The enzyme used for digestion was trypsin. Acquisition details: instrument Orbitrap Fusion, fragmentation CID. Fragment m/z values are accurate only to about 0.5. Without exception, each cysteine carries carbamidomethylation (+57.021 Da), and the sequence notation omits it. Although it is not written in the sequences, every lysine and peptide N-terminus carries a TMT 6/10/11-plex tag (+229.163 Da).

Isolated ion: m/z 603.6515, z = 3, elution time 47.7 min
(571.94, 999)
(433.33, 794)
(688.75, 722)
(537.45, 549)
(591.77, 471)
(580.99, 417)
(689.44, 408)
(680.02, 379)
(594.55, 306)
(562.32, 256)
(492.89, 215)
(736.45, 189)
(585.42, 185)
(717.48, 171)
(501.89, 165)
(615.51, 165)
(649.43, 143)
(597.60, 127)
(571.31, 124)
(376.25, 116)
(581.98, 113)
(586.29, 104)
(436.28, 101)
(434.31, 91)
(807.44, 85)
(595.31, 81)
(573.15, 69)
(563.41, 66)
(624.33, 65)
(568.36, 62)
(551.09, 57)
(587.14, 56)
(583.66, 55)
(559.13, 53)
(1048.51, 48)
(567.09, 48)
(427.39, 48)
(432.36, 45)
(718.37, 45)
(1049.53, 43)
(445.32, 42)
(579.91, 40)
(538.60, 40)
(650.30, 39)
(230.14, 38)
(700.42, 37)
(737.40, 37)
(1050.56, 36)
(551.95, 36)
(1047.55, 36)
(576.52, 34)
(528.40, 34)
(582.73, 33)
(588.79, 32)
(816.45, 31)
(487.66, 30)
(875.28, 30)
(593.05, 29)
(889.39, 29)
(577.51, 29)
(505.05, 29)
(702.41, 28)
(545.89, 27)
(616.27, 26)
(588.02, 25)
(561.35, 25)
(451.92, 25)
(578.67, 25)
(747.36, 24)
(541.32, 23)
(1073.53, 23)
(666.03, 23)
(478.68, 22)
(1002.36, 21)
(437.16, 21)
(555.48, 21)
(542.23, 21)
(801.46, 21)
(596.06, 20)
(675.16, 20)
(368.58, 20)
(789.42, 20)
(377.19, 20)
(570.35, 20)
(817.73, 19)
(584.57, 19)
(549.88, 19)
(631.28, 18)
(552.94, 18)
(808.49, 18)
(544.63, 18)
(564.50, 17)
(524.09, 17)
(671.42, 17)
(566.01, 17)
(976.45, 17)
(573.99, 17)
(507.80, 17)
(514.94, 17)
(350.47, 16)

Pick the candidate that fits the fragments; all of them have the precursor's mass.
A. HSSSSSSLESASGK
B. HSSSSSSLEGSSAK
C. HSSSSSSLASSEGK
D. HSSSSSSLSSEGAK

Choose C, HSSSSSSLASSEGK. Matched ions (b and y): 12 for A, 11 for B, 19 for C and 10 for D.

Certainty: 0.99
Interpreted peaks:
m/z 376.25: y1
m/z 433.33: y2
m/z 562.32: y3
m/z 649.43: y4
m/z 736.45: y5
m/z 807.44: y6
m/z 591.77: y10^2
m/z 541.32: b3
m/z 889.39: b7
m/z 445.32: b7^2
m/z 501.89: b8^2
m/z 1073.53: b9
m/z 537.45: b9^2
m/z 580.99: b10^2
m/z 624.33: b11^2
m/z 688.75: b12^2
m/z 717.48: b13^2
m/z 492.89: b8-H2O^2
m/z 571.94: b10-H2O^2
m/z 615.51: b11-H2O^2
m/z 680.02: b12-H2O^2
m/z 436.28: b2-H2O or b7-H2O^2
m/z 597.60: precursor-H2O^3
m/z 377.19: y1+i
m/z 434.31: y2+i
m/z 563.41: y3+i
m/z 650.30: y4+i
m/z 737.40: y5+i
m/z 808.49: y6+i